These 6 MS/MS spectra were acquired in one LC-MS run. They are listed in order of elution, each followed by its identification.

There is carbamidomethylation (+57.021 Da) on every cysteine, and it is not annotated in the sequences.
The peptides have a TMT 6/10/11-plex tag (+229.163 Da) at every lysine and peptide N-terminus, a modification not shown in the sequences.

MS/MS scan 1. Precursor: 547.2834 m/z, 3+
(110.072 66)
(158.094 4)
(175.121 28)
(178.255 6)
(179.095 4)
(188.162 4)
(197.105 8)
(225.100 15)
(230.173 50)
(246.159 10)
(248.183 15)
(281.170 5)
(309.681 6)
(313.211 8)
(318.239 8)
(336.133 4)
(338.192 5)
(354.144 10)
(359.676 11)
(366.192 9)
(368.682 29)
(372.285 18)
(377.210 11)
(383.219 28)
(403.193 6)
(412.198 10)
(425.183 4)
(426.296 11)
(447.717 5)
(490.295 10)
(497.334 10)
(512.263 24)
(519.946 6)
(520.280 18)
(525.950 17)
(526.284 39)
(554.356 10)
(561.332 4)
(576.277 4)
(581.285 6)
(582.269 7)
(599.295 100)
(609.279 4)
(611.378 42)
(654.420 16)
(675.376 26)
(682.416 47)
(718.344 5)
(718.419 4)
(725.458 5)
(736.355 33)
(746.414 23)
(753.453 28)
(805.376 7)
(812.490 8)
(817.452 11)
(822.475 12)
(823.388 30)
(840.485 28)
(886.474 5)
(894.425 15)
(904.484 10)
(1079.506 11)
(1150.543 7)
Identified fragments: 175.12 = y(1) | 246.16 = y(2) | 383.22 = y(3) | 512.26 = y(4) | 599.30 = y(5) | 736.36 = y(6) | 368.68 = y(6)++ | 823.39 = y(7) | 412.20 = y(7)++ | 894.43 = y(8) | 447.72 = y(8)++ | 1079.51 = y(11) | 1150.54 = y(12) | 377.21 = b(1) | 490.30 = b(2) | 561.33 = b(3) | 675.38 = b(5) | 746.41 = b(6) | 817.45 = b(7) | 904.48 = b(8) | 158.09 = y(1)-NH3 | 366.19 = y(3)-NH3 | 581.29 = y(5)-H2O | 582.27 = y(5)-NH3 | 718.34 = y(6)-H2O | 359.68 = y(6)-H2O++ | 805.38 = y(7)-H2O | 403.19 = y(7)-H2O++ | 426.30 = b(2)-CH4SO | 497.33 = b(3)-CH4SO | 554.36 = b(4)-CH4SO | 611.38 = b(5)-CH4SO | 682.42 = b(6)-CH4SO | 753.45 = b(7)-CH4SO | 840.49 = b(8)-CH4SO | 886.47 = b(8)-H2O | 718.42 = a(6) | 525.95 = precursor-CH4SO+++ | 197.11 = int(SH-CO) | 225.10 = int(SH) | 336.13 = int(HSE-H2O) | 354.14 = int(HSE) | 425.18 = int(SEHA) | 110.07 = Imm-H | 230.17 = cleaved tag
Top candidate: M(+15.99)IAGGAASHSEHAR (confidence 99%)

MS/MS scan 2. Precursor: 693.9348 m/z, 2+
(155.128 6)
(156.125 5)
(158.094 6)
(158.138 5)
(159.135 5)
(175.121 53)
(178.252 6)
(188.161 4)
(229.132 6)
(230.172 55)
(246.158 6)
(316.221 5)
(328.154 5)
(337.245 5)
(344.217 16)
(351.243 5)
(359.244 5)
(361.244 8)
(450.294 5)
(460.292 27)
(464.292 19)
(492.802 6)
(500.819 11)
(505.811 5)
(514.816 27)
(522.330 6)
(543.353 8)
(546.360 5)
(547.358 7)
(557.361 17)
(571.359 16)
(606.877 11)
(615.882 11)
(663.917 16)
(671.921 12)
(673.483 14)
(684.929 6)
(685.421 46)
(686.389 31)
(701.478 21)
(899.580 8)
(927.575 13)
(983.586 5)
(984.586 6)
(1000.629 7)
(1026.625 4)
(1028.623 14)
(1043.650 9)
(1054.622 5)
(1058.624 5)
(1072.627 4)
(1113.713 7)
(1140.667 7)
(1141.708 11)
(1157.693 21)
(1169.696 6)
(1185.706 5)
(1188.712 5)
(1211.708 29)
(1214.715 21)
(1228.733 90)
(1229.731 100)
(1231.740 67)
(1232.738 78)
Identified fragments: 175.12 = y(1) | 246.16 = y(2) | 359.24 = y(3) | 460.29 = y(4) | 686.39 = y(6) | 1043.65 = y(7) | 522.33 = y(7)++ | 344.22 = b(1) | 701.48 = b(2) | 927.58 = b(4) | 464.29 = b(4)++ | 1028.62 = b(5) | 514.82 = b(5)++ | 1141.71 = b(6) | 571.36 = b(6)++ | 606.88 = b(7)++ | 158.09 = y(1)-NH3 | 229.13 = y(2)-NH3 | 1026.63 = y(7)-NH3 | 505.81 = b(5)-H2O++ | 316.22 = a(1) | 673.48 = a(2) | 899.58 = a(4) | 1000.63 = a(5) | 1113.71 = a(6) | 684.93 = precursor-H2O++ | 685.42 = precursor-NH3++ | 328.15 = int(PET) | 230.17 = cleaved tag
Top candidate: NKPETIAR (confidence 99%)

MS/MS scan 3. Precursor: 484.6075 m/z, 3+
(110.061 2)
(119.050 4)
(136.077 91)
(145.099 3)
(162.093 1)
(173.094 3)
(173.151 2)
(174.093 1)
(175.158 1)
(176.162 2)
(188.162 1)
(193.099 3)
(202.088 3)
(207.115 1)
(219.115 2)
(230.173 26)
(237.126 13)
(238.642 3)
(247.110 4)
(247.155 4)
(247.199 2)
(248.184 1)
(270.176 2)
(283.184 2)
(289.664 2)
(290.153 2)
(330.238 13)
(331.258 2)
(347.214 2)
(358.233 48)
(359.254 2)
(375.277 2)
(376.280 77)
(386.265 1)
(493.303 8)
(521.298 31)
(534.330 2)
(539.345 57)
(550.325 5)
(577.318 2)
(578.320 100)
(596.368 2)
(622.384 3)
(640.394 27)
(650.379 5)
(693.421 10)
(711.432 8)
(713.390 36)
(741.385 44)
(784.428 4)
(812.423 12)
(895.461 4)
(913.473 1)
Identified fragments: 376.28 = y(1) | 539.35 = y(2) | 270.18 = y(2)++ | 640.39 = y(3) | 711.43 = y(4) | 358.23 = b(1) | 521.30 = b(2) | 578.32 = b(3) | 741.39 = b(4) | 812.42 = b(5) | 913.47 = b(6) | 359.25 = y(1)-NH3 | 622.38 = y(3)-H2O | 693.42 = y(4)-H2O | 347.21 = y(4)-H2O++ | 895.46 = b(6)-H2O | 330.24 = a(1) | 493.30 = a(2) | 550.33 = a(3) | 713.39 = a(4) | 784.43 = a(5) | 145.10 = int(AT-CO) | 173.09 = int(AT) | 136.08 = Imm-Y | 230.17 = cleaved tag
Top candidate: QYGYATYK (confidence 99%)

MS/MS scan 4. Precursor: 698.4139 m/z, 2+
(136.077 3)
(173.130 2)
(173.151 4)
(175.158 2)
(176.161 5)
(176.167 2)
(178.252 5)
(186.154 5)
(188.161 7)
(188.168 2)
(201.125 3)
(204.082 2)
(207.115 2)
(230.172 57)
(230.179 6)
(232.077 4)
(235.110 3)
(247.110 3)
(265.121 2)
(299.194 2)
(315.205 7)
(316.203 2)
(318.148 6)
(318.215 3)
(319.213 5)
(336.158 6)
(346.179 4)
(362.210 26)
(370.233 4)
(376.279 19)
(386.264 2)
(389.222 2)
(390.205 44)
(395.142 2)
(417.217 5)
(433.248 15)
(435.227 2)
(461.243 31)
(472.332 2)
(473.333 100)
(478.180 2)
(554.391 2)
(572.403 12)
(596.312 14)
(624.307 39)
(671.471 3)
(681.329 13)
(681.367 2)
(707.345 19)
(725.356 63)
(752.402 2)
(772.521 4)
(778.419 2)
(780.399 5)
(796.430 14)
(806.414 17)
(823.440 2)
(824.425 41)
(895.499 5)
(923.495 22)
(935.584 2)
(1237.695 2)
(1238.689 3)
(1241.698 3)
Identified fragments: 376.28 = y(1) | 473.33 = y(2) | 572.40 = y(3) | 671.47 = y(4) | 772.52 = y(5) | 935.58 = y(6) | 390.21 = b(1) | 461.24 = b(2) | 624.31 = b(3) | 725.36 = b(4) | 824.43 = b(5) | 923.50 = b(6) | 554.39 = y(3)-H2O | 707.35 = b(4)-H2O | 806.41 = b(5)-H2O | 362.21 = a(1) | 433.25 = a(2) | 596.31 = a(3) | 796.43 = a(5) | 895.50 = a(6) | 173.13 = int(TV-CO) | 201.13 = int(TV) | 207.12 = int(AY-CO) | 235.11 = int(AY) | 247.11 = int(YT-H2O) | 265.12 = int(YT) | 318.15 = int(AYT-H2O) | 336.16 = int(AYT) | 435.23 = int(AYTV) | 136.08 = Imm-Y | 230.17 = cleaved tag
Top candidate: CAYTVVPK (confidence 99%)

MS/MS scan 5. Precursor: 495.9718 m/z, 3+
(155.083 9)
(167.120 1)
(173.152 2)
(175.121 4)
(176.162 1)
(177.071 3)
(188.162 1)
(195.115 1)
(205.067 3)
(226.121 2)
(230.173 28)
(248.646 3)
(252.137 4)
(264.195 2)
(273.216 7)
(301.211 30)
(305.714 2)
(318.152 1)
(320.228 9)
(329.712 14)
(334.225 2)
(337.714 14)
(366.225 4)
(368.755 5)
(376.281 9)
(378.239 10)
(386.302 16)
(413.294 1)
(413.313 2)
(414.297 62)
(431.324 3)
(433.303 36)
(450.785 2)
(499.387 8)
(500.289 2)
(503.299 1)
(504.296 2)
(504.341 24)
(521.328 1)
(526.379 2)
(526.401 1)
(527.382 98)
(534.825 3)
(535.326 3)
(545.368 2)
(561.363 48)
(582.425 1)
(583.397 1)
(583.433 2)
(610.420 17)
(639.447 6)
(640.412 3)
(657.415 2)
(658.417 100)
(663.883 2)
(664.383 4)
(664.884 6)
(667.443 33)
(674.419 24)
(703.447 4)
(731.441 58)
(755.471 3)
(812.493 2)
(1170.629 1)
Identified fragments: 376.28 = y(1) | 433.30 = y(2) | 504.34 = y(3) | 561.36 = y(4) | 658.42 = y(5) | 329.71 = y(5)++ | 755.47 = y(6) | 378.24 = y(6)++ | 812.49 = y(7) | 301.21 = b(1) | 414.30 = b(2) | 527.38 = b(3) | 674.42 = b(4) | 731.44 = b(5) | 610.42 = b(4)-CH4SO | 667.44 = b(5)-CH4SO | 273.22 = a(1) | 386.30 = a(2) | 499.39 = a(3) | 703.45 = a(5) | 155.08 = int(GP) | 167.12 = int(PP-CO) | 177.07 = int(M(+15.99)G-CO) | 195.12 = int(PP) | 205.07 = int(M(+15.99)G) | 226.12 = int(PGA) | 252.14 = int(GPP) | 318.15 = int(LM(+15.99)G) | 230.17 = cleaved tag
Top candidate: AILM(+15.99)GPPGAGK (confidence 99%)

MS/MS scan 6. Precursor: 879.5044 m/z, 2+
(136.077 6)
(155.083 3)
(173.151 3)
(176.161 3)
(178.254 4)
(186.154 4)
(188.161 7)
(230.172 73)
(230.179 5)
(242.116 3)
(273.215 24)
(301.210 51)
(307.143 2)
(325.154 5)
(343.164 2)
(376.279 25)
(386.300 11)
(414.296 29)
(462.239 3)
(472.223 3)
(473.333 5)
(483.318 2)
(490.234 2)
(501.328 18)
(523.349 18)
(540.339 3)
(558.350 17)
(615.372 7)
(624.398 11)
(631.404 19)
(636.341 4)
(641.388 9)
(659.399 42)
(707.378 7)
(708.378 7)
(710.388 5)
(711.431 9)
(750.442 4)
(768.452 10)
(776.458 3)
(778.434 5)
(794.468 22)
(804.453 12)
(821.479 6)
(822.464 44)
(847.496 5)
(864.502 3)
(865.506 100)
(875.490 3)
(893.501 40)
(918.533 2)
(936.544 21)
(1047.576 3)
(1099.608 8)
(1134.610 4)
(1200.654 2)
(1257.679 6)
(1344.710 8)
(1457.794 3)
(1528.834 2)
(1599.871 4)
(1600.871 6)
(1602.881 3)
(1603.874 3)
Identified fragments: 376.28 = y(1) | 523.35 = y(2) | 624.40 = y(3) | 711.43 = y(4) | 768.45 = y(5) | 865.51 = y(6) | 936.54 = y(7) | 1099.61 = y(8) | 1200.65 = y(9) | 1257.68 = y(10) | 1344.71 = y(11) | 1457.79 = y(12) | 301.21 = b(1) | 414.30 = b(2) | 501.33 = b(3) | 558.35 = b(4) | 659.40 = b(5) | 822.46 = b(6) | 893.50 = b(7) | 1047.58 = b(9) | 1134.61 = b(10) | 750.44 = y(5)-H2O | 847.50 = y(6)-H2O | 918.53 = y(7)-H2O | 483.32 = b(3)-H2O | 540.34 = b(4)-H2O | 641.39 = b(5)-H2O | 804.45 = b(6)-H2O | 875.49 = b(7)-H2O | 273.22 = a(1) | 386.30 = a(2) | 473.33 = a(3) | 631.40 = a(5) | 794.47 = a(6) | 155.08 = int(PG) | 242.12 = int(PGS) | 343.16 = int(PGST) | 490.23 = int(PGSTF) | 136.08 = Imm-Y | 230.17 = cleaved tag
Top candidate: ALSGTYAPGSTFK (confidence 99%)

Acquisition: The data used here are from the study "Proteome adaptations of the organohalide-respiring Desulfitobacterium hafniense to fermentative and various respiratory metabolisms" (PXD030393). Source organism: Desulfitobacterium hafniense DCB-2. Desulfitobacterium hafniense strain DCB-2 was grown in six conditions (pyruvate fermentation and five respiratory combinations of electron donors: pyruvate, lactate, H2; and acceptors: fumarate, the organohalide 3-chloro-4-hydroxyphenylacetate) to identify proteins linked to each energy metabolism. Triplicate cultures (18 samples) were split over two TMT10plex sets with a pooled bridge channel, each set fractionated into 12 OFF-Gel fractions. Conditions of this sample: strain: DCB-2; material: cells; extract: OFF-Gel peptide fraction; fraction: 12. Peptides were produced with trypsin as the protease. Peptides were fragmented with HCD and the spectra were recorded on Orbitrap Fusion Lumos.